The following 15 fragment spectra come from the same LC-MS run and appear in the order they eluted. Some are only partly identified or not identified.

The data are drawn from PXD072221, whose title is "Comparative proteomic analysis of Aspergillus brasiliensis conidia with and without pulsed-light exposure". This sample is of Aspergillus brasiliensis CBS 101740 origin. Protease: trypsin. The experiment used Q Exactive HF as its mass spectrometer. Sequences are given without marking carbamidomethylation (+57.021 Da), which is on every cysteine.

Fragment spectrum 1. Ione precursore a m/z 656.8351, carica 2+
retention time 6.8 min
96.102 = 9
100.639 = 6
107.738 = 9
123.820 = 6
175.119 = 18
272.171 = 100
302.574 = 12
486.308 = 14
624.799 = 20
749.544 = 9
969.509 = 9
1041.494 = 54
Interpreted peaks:
  175.119 y1 +R
  272.171 y2 +P
  1041.494 b9
Suggested sequence: AIEAQQERDPR (tentative)

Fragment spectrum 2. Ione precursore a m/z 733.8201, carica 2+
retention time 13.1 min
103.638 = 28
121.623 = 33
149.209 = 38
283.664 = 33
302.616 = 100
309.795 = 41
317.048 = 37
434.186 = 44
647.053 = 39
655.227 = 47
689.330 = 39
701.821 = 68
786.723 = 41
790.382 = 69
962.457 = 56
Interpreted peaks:
  689.330 y5
  790.382 y6 +T
  962.457 y8 +AT
  701.821 p-CH4SO 2+
Suggested sequence: DM[Oxidation]GGQATTHEFTR (good)

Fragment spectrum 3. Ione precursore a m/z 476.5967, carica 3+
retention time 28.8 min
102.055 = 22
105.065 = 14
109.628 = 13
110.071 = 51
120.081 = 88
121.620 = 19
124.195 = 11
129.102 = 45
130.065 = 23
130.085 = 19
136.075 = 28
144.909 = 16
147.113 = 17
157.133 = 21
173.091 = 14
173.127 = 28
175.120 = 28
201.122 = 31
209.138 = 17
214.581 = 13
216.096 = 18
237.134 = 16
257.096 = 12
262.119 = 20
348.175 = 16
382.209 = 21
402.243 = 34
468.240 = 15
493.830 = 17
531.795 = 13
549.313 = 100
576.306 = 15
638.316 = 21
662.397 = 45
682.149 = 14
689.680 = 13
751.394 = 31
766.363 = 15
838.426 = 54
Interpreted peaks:
  175.120 y1 +R
  402.243 y3 +NL
  549.313 y4 +F
  662.397 y5 +L
  348.175 b6 2+
  110.071 immonium H
  120.081 immonium F
Suggested sequence: TKHVNDALFNLR (good)

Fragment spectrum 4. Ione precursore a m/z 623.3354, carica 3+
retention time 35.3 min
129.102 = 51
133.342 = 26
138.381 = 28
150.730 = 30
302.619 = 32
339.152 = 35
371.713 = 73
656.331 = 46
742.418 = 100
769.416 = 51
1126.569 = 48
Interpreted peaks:
  742.418 y6
  371.713 y6 2+
  656.331 b6
  769.416 b7 +I
  1126.569 b10 +LED
Suggested sequence: RLEAEGILEDPDKVQR (tentative)

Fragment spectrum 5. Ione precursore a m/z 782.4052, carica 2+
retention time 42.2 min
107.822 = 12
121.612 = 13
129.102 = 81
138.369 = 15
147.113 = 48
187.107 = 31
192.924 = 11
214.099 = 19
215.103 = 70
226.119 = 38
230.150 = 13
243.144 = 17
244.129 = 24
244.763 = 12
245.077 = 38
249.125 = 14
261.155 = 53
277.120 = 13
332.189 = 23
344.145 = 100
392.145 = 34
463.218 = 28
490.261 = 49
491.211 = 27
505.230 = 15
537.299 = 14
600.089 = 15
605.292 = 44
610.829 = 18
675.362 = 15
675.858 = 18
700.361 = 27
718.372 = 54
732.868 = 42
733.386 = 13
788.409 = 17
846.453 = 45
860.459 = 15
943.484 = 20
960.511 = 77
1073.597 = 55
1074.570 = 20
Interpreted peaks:
  147.113 y1 +K
  261.155 y2 +N
  332.189 y3 +A
  490.261 y5 +GT
  605.292 y6 +D
  718.372 y7 +L
  846.453 y8 +K
  960.511 y9 +N
  1073.597 y10 +L
  537.299 y10 2+
  610.829 y11 2+ +F
  675.362 y12 2+ +E
  732.868 y13 2+ +D
  215.103 b2 +VD
  344.145 b3 +E
  491.211 b4 +F
  129.102 y1-H2O
  243.144 y2-H2O
  244.129 y2-NH3
  700.361 y7-H2O
  943.484 y9-NH3
  187.107 a2
  463.218 a4
  245.077 int. DE
  249.125 int. EF-CO
  277.120 int. EF
  392.145 int. DEF
  505.230 int. DEFL
  675.858 y12 2+ M+1
Suggested sequence: VDEFLNKLDGTANK (firm)

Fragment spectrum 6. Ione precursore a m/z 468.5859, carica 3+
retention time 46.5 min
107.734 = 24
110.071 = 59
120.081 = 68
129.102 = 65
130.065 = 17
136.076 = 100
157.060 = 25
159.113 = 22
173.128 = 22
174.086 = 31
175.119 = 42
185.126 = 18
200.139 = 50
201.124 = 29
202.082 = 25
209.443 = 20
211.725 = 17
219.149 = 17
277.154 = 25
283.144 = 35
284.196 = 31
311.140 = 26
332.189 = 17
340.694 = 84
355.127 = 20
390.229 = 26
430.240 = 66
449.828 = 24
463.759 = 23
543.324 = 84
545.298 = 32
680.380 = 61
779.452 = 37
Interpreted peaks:
  175.119 y1 +R
  430.240 y4 +SAP
  543.324 y5 +L
  680.380 y6 +H
  340.694 y6 2+
  779.452 y7 +V
  390.229 y7 2+
  463.759 y8 2+ +F
  545.298 y9 2+ +Y
  202.082 b2 +NS
  174.086 a2
  173.128 int. SI-CO
  201.124 int. SI
  277.154 int. IY
  283.144 int. YF-CO
  311.140 int. YF
  110.071 immonium H
  120.081 immonium F
  136.076 immonium Y
Suggested sequence: NSIYFVHLSAPR (firm)

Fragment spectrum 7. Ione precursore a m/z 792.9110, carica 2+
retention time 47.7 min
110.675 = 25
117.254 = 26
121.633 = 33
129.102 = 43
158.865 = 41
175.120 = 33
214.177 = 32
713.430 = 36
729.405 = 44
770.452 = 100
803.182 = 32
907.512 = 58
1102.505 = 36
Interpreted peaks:
  175.120 y1 +R
  713.430 y6
  770.452 y7 +G
  907.512 y8 +H
Suggested sequence: SLDTNFHGPINLTR (good)

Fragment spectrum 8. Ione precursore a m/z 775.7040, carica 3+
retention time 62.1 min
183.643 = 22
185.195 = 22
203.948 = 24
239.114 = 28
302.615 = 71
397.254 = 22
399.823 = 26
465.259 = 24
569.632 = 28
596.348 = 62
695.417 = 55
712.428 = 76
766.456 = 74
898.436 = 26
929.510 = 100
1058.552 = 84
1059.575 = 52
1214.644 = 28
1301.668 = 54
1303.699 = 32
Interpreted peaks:
  397.254 y3 +HIK
  596.348 y5 +QA
  695.417 y6 +V
  766.456 y7 +A
  929.510 y8 +Y
  465.259 y8 2+
  1058.552 y9 +E
  1214.644 y11 +GV
  1301.668 y12 +S
Suggested sequence: SSGSGTM[Oxidation]SDVVSGVEYAVQAHIK (good)

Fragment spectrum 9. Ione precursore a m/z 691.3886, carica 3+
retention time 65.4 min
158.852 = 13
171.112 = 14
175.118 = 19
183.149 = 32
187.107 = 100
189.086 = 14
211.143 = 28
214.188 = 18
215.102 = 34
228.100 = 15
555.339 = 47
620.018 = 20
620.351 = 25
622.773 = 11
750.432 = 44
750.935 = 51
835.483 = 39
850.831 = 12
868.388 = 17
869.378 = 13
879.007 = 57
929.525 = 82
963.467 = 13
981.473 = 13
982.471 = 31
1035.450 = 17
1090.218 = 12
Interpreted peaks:
  175.118 y1 +R
  555.339 y9 2+
  750.432 y12 2+ +FKD
  835.483 y14 2+ +GI
  879.007 y15 2+ +S
  929.525 y16 2+ +T
  620.018 y16 3+
  215.102 b2 +DV
  963.467 b9
  187.107 a2
  171.112 int. GI
  183.149 int. IP-CO
  189.086 int. TS
  211.143 int. IP
  620.351 y16 3+ M+1
  750.935 y12 2+ M+1
Suggested sequence: DVTSGIFKDIPRNELVIR (good)

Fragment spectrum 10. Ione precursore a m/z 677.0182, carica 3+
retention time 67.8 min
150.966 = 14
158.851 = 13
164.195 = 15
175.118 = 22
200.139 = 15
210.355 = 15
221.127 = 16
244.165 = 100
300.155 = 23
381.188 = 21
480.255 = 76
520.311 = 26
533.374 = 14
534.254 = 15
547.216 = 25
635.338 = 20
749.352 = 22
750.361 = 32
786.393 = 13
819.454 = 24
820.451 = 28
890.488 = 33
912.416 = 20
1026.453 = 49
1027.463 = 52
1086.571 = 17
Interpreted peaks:
  244.165 y2 +PK
  520.311 y4 +YL
  635.338 y5 +D
  819.454 y7 +AL
  890.488 y8 +A
  381.188 b4
  480.255 b5 +V
  749.352 b8 +PGD
  912.416 b9 +Y
  1026.453 b10 +N
  300.155 int. ALD
  547.216 int. PGDYN
  1027.463 b10 M+1
Suggested sequence: SVHGVPGDYNLAALDYLPK (firm)

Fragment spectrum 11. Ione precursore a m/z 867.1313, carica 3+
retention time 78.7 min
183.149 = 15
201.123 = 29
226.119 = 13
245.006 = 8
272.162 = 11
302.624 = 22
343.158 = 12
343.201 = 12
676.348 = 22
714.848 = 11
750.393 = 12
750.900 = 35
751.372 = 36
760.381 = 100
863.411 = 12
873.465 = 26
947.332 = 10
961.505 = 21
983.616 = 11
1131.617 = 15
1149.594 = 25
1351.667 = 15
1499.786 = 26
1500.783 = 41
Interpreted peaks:
  760.381 y7
  873.465 y8 +I
  1149.594 y10 +YL
  751.372 b7
  961.505 b9 +PI
  1131.617 b11 +LG
  676.348 b13 2+ +YG
Suggested sequence: LNSGHEIPILGYGVYLIPASQTEK (good)

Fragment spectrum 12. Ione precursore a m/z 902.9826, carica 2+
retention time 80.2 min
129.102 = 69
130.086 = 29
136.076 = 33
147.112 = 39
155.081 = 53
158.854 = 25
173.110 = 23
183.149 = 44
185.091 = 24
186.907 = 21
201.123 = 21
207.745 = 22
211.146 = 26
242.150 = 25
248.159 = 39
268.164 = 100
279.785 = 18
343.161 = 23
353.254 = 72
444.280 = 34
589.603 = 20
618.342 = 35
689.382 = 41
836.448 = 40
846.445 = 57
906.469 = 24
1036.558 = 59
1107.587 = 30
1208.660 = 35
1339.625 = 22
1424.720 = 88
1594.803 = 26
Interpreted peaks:
  147.112 y1 +K
  248.159 y2 +T
  618.342 y6
  689.382 y7 +A
  836.448 y8 +F
  1036.558 y10 +SI
  1107.587 y11 +A
  1208.660 y12 +T
  1424.720 y14 +SE
  1594.803 y16 +GI
  846.445 y17 2+ +P
  211.146 b2 +LP
  268.164 b3 +G
  129.102 y1-H2O
  130.086 y1-NH3
  183.149 a2
  155.081 int. PG
  201.123 int. IS
  343.161 int. AGVD
Suggested sequence: LPGISETASIFAGVDVTK (good)

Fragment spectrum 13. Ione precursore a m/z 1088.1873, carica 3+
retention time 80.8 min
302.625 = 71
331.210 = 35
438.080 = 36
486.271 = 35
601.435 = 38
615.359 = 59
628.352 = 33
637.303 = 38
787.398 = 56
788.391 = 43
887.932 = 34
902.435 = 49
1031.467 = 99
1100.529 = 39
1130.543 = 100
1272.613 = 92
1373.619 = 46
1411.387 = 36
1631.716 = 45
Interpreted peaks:
  331.210 y3 +VGR
  615.359 y6 +GNI
  787.398 y8 +GD
  902.435 y9 +D
  1031.467 y10 +E
  1130.543 y11 +V
  1373.619 y13 +GW
  1631.716 y16 +NGS
  486.271 b4
  1272.613 b11
Suggested sequence: DLTRPFQEGIDLM[Oxidation]VNGSGWVEDGDGNIVGR (good)

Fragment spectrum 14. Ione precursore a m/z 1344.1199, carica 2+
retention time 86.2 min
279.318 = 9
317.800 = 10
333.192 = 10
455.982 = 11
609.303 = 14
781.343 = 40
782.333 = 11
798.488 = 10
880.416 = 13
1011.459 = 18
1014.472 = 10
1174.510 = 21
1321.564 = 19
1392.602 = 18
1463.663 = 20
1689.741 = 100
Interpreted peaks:
  333.192 y3 +SAR
  609.303 y5 +FE
  781.343 y7 +GD
  880.416 y8 +V
  1011.459 y9 +M
  1174.510 y10 +Y
  1321.564 y11 +F
  1392.602 y12 +A
  1463.663 y13 +A
  1689.741 y15 +PE
Suggested sequence: AIINGEGDDLPEAAFYMVGDFESAR (good)

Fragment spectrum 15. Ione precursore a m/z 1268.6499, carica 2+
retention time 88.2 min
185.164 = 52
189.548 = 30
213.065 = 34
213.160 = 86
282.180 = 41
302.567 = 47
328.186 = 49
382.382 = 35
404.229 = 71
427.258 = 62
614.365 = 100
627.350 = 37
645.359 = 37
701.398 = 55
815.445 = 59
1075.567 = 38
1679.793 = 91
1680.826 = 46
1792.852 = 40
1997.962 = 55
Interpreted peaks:
  404.229 y3 +AWK
  614.365 y5 +PI
  701.398 y6 +S
  815.445 y7 +N
  1679.793 y15
  213.160 b2 +VL
  427.258 b4 +VD
  185.164 a2
  282.180 int. PIA
  328.186 int. LVD
Suggested sequence: VLVDIGFLSDEGSEFLNSPIAWK (good)